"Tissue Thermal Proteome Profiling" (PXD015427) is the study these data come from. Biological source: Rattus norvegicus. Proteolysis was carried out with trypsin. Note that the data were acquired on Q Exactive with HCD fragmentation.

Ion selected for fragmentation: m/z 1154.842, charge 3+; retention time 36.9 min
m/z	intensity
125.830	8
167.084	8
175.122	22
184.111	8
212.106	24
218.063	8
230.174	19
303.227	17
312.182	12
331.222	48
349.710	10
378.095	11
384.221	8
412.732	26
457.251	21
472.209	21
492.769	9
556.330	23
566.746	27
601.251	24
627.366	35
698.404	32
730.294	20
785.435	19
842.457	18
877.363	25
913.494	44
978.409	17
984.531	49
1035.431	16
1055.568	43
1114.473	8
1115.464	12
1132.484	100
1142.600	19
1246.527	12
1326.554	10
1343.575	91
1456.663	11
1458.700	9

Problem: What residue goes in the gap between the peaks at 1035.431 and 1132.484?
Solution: Gap of 97.053 observed, consistent with residue mass 97.053 for proline (P).

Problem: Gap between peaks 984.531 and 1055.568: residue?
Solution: Delta = 71.037; match: alanine (A) (residue mass 71.037).

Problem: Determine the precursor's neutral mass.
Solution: Subtract 1.00728 from the m/z and multiply the result by 3: 3461.504 Da.

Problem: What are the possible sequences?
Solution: (+229.16)-TPGAAASGAAASSNDGNC(+57.02)GC(+57.02)LPNPGTFEEC(+57.02)HR, firm, 99%

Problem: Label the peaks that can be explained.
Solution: 472.21: y3, 556.33: b4, 566.75: y9(2+), 601.25: y4, 627.37: b5, 698.40: b6, 730.29: y5, 785.44: b7, 842.46: b8, 877.36: y6, 913.49: b9, 978.41: y7, 984.53: b10, 1035.43: y8, 1055.57: b11, 1114.47: y9-18, 1115.46: y9-17, 1132.48: y9, 1142.60: b12, 1246.53: y10, 1326.55: y11-17, 1343.58: y11, 1456.66: y12, 1458.70: b15

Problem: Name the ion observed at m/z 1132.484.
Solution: The ion y9 accounts for m/z 1132.484: the last 9 residues (PGTFEECHR), charge 1+.

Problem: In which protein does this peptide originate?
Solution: Mitochondrial import receptor subunit TOM40 homolog (Tomm40, Q75Q40), residues 57 to 88.

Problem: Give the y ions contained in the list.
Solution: y3, y4, y5, y6, y7, y8, y9, y10, y11 and y12.

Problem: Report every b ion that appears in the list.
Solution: b4, b5, b6, b7, b8, b9, b10, b11, b12 and b15.